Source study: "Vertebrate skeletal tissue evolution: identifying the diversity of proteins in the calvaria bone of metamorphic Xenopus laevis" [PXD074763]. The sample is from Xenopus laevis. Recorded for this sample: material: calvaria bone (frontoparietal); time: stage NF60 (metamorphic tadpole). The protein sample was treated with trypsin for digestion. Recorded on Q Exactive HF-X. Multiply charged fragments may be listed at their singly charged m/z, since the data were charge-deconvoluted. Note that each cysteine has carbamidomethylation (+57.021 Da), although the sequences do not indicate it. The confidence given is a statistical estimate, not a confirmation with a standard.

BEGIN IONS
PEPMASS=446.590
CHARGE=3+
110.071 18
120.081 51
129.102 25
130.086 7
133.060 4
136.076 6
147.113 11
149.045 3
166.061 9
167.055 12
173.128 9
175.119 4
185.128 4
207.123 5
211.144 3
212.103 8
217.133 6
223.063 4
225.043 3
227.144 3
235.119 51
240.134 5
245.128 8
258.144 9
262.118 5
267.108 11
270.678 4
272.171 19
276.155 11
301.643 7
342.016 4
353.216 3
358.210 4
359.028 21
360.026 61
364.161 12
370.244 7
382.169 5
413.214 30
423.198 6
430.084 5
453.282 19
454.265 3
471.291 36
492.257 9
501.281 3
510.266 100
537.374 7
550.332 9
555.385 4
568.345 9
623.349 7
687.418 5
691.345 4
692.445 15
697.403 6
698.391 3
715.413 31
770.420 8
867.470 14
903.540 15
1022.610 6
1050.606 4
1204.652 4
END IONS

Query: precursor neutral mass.
Take the m/z, subtract 1.00728, multiply what remains by 3, and you get 1336.748 Da.

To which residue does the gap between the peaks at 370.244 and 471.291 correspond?
The step is 101.047; threonine (T) has residue mass 101.048 and matches it.

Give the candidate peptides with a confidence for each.
KQITPFLPHEK
Reliability: confident, 99%

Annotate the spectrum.
110.071 = imm. H, 120.081 = b2-18^2, 129.102 = y1-18, 130.086 = y1-17, 147.113 = y1, 207.123 = int(PH-28), 211.144 = int(LP), 217.133 = int(PF-28), 227.144 = b4-18^2, 235.119 = int(PH), 240.134 = b2-17, 245.128 = int(PF), 258.144 = y2-18, 267.108 = int(HE), 276.155 = y2, 353.216 = b3-17, 358.210 = b6^2, 364.161 = int(PHE), 370.244 = b3, 413.214 = y3, 453.282 = b4-18, 454.265 = b4-17, 471.291 = b4, 492.257 = y4-18, 510.266 = y4, 550.332 = b5-18, 568.345 = b5, 623.349 = y5, 687.418 = a6, 697.403 = b6-18, 698.391 = b6-17, 715.413 = b6, 770.420 = y6, 867.470 = y7

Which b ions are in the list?
b3, b4, b5 and b6.